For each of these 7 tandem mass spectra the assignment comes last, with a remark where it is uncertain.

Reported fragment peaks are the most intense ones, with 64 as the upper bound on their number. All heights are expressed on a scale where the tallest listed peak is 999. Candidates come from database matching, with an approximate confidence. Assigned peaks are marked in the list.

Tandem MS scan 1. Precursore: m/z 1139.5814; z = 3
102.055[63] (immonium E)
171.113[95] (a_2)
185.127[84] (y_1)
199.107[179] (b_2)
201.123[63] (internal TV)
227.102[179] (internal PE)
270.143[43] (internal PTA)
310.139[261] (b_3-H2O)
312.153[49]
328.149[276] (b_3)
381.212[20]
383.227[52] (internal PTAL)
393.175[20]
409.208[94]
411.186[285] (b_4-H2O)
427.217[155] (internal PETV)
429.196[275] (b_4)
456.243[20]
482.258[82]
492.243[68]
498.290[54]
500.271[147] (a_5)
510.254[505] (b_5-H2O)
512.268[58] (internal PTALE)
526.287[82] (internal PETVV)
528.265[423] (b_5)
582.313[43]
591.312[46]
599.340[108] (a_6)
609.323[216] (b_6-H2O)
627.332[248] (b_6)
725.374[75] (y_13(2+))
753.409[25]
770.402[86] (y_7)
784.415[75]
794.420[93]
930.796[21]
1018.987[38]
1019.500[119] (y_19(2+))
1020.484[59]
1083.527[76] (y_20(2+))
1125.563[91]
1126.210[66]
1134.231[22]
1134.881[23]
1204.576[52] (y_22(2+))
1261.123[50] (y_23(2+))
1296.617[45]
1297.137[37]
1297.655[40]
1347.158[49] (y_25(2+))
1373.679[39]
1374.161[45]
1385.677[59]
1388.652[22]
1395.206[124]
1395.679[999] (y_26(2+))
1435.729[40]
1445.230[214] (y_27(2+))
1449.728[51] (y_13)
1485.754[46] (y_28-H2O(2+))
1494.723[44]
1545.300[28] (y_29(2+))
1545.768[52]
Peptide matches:
- TPETVVPTALELQPSTSTDR[Label:13C(6)15N(4)]PVTSEPTSQATR[Label:13C(6)15N(4)] (highly likely, 90%)
Modifications: a heavy SILAC label on R20 and a heavy SILAC label on R32; Precursor error: +0.1 ppm; Backbone bonds with an ion: 13 of 31

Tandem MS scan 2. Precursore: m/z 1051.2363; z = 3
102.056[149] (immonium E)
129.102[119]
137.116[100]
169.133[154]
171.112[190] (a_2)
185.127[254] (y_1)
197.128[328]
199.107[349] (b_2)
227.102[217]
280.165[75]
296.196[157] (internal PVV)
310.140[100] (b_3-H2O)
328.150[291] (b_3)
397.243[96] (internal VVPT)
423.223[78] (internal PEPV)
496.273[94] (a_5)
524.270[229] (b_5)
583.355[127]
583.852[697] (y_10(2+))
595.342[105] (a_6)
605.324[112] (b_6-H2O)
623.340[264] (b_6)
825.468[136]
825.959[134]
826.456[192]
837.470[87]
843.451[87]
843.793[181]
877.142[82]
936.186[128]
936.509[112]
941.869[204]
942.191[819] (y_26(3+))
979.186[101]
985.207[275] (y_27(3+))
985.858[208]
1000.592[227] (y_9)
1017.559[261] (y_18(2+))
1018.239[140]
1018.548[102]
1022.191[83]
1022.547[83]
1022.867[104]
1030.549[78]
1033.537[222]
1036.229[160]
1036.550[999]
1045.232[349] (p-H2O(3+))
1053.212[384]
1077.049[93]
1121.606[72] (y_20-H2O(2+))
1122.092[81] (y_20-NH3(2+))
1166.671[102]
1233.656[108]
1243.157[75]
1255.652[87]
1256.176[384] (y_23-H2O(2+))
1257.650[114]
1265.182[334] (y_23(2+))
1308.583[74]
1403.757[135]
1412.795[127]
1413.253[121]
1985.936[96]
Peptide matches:
- TPEPVVPTAPELR[Label:13C(6)15N(4)]PSTSTDR[Label:13C(6)15N(4)]PVTPK[Label:13C(6)15N(2)]PTSR[Label:13C(6)15N(4)] (highly likely, 90%)
Modifications: a heavy SILAC label on R13, a heavy SILAC label on R20, a heavy SILAC label on K25 and a heavy SILAC label on R29; Precursor error: -1.1 ppm; Backbone bonds with an ion: 8 of 28

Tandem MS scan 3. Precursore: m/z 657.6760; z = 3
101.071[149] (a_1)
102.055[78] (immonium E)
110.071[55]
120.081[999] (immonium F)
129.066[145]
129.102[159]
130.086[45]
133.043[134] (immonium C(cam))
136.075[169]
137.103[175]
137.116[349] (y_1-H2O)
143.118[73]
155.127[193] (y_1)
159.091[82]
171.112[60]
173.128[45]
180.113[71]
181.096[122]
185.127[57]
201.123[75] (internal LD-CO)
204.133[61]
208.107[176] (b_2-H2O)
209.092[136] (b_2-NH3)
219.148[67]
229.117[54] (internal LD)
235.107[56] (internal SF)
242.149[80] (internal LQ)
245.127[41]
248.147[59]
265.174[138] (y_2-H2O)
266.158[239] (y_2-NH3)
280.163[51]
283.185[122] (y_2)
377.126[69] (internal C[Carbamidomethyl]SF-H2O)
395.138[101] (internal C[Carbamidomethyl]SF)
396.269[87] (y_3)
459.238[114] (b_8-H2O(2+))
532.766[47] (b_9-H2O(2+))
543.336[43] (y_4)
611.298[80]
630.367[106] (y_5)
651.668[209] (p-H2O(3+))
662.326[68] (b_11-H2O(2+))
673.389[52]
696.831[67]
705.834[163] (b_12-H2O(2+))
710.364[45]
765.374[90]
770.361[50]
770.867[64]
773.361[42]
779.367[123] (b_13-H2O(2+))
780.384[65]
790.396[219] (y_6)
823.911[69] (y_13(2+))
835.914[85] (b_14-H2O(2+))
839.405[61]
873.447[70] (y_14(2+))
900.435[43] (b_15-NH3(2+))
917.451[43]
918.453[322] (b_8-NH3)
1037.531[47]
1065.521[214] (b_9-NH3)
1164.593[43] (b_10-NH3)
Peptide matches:
- QPVSER[Label:13C(6)15N(4)]LDFVC[Carbamidomethyl]SFLQK[Label:13C(6)15N(2)] (almost certain, 99%)
Modifications: a heavy SILAC label on R6, carbamidomethylation on C11 and a heavy SILAC label on K16; Precursor error: +0.6 ppm; Backbone bonds with an ion: 8 of 15

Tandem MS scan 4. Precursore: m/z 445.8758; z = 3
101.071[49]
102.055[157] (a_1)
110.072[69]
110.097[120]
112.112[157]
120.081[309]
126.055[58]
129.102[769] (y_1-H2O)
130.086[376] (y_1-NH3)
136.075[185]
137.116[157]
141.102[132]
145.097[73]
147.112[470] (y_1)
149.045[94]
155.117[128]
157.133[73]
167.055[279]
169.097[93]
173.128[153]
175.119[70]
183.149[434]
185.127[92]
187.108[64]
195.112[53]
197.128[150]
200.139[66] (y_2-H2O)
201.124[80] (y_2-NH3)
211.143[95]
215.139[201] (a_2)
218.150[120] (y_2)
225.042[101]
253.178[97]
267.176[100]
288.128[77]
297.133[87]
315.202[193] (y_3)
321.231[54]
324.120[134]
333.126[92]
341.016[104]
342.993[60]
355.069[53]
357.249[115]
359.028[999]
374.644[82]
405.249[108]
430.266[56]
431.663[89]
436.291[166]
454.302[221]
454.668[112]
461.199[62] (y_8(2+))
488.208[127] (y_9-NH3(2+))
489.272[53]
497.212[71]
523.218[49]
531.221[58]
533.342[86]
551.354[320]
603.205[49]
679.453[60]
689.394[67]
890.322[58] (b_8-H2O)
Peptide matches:
- ELTAPDENIPAK plus a calcium ion in place of two protons (+37.947 Da), site not determined (about even, 40%)

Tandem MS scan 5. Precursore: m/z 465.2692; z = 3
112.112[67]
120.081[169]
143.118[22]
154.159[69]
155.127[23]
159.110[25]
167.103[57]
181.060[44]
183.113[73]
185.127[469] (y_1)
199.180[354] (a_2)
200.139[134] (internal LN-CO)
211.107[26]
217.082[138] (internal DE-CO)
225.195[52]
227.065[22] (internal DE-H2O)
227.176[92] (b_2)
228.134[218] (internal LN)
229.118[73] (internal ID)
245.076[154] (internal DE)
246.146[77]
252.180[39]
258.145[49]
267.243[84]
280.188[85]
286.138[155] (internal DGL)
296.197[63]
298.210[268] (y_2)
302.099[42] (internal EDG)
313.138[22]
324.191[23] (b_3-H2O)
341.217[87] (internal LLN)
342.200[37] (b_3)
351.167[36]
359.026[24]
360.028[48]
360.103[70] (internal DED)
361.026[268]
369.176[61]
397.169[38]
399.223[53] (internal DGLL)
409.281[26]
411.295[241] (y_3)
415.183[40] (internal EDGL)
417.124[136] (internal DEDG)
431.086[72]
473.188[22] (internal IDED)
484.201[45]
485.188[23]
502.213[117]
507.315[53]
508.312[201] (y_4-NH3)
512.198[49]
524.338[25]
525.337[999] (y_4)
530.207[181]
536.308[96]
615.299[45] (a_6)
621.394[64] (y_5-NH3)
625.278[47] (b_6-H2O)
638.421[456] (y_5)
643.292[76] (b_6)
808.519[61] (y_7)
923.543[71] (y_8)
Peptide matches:
- IIDEDGLLNLIR[Label:13C(6)15N(4)] (almost certain, 99%)
Modifications: a heavy SILAC label on R12; Precursor error: +0.4 ppm; Backbone bonds with an ion: 10 of 11

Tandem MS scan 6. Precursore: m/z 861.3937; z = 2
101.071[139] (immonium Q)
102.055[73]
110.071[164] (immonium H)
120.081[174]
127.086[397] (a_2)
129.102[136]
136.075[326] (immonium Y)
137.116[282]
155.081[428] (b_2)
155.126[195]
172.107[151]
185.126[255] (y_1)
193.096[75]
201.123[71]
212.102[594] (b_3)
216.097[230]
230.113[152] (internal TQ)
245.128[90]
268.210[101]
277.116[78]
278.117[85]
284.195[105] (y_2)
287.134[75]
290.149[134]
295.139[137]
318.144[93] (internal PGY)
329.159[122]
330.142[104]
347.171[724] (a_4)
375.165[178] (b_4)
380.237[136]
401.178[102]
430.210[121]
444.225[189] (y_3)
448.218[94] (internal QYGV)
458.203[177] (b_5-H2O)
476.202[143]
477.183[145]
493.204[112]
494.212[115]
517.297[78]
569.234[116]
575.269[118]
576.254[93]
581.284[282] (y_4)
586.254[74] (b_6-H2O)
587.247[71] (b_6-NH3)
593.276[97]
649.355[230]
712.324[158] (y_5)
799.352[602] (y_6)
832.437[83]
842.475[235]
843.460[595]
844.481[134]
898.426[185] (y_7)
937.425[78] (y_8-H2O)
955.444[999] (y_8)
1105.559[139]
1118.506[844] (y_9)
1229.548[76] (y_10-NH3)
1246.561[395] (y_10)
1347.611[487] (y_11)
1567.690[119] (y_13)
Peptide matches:
- GPGYTQYGVSMHC[Carbamidomethyl]VR[Label:13C(6)15N(4)] (almost certain, 99%)
Modifications: carbamidomethylation on C13 and a heavy SILAC label on R15; Precursor error: +2.3 ppm; Backbone bonds with an ion: 13 of 14

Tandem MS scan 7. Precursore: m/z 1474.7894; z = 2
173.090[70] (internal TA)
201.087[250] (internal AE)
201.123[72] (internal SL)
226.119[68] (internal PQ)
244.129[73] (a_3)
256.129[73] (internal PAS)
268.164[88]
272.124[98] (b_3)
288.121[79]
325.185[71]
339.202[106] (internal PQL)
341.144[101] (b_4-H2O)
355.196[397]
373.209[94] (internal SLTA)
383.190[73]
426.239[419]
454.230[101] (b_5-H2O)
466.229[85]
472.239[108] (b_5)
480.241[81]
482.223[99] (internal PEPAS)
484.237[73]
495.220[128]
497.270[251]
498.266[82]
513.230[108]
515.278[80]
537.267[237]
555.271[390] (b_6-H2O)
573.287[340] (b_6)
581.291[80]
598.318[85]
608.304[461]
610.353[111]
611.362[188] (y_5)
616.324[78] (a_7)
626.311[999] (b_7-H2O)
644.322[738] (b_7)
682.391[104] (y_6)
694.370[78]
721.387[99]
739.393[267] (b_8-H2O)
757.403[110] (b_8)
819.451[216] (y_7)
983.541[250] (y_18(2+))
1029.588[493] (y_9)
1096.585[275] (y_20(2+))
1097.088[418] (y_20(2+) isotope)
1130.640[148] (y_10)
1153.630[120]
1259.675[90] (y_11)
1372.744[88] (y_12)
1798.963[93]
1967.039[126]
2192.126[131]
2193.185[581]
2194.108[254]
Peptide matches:
- AAESLTAIPEPASPQLLETPIHASQIQK[Label:13C(6)15N(2)] (highly likely, 90%)
Modifications: a heavy SILAC label on K28; Precursor error: -3.5 ppm; Backbone bonds with an ion: 13 of 27

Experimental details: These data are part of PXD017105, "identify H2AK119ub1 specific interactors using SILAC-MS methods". In terms of species, the sample is from Homo sapiens. Experimental condition: strain: HEK293T; material: nuclear extract pull-down; extract: mononucleosome pull-down, in-gel digest; bait: H2AK119ub1 mononucleosome and unmodified H2A mononucleosome mixed. The digesting enzyme was trypsin. Measured on Q Exactive (HCD).